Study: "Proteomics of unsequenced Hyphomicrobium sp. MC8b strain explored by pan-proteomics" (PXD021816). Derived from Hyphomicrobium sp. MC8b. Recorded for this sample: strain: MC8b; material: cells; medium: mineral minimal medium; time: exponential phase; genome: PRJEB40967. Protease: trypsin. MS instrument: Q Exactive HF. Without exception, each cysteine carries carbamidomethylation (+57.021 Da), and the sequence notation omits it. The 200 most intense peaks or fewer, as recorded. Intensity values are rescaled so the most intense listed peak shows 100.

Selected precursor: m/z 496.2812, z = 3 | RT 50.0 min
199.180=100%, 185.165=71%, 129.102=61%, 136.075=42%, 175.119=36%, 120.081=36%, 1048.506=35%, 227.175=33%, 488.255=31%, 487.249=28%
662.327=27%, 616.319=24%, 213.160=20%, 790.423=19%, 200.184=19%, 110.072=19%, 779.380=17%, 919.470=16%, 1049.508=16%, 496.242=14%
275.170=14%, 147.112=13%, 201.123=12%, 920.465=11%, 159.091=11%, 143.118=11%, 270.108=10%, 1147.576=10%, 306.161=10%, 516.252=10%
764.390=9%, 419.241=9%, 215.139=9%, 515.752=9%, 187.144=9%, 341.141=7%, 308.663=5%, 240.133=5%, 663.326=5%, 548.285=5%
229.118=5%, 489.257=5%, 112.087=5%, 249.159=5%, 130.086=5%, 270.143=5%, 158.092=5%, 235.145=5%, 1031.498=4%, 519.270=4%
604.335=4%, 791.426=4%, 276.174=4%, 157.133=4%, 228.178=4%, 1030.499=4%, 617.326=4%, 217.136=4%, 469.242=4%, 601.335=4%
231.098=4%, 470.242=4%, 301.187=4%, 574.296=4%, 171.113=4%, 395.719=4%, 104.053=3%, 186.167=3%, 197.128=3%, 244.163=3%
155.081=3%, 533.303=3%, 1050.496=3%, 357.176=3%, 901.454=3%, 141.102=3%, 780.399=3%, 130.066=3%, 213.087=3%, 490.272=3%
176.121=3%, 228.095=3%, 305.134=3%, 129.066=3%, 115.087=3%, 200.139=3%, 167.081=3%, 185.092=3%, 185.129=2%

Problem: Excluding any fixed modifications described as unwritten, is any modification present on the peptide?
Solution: No, none to report.

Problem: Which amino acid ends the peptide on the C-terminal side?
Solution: That is arginine (R).

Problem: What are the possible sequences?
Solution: {"IILVEEKNELMR": 0.99}

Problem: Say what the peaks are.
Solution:
y1+: 175.12
y2+: 306.16
y3+: 419.24
y4+: 548.29
y5+: 662.33
y6+: 790.42
y6++: 395.72
y7+: 919.47
y8+: 1048.51
y9+: 1147.58
y9++: 574.30
b2+: 227.18
y1-NH3+: 158.09
y7-H2O+: 901.45
y8-H2O+: 1030.50
y8-H2O++: 515.75
a2+: 199.18
precursor-H2O+++: 490.27
NEL internal: 357.18
Imm-M: 104.05
Imm-R-NH3: 112.09
y1+ M+1: 176.12
a2+ M+1: 200.18
b2+ M+1: 228.18
y8-H2O++ M+1: 516.25
y5+ M+1: 663.33
y6+ M+1: 791.43
y8-H2O+ M+1: 1031.50
y8+ M+1: 1049.51

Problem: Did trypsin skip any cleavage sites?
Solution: After K7; 1 in total.

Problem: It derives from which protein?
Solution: ABC-2 type transport system ATP-binding protein (SAMN04488557_2554, A0A1I7NL16, Hyphomicrobium facile), residues 212 to 223.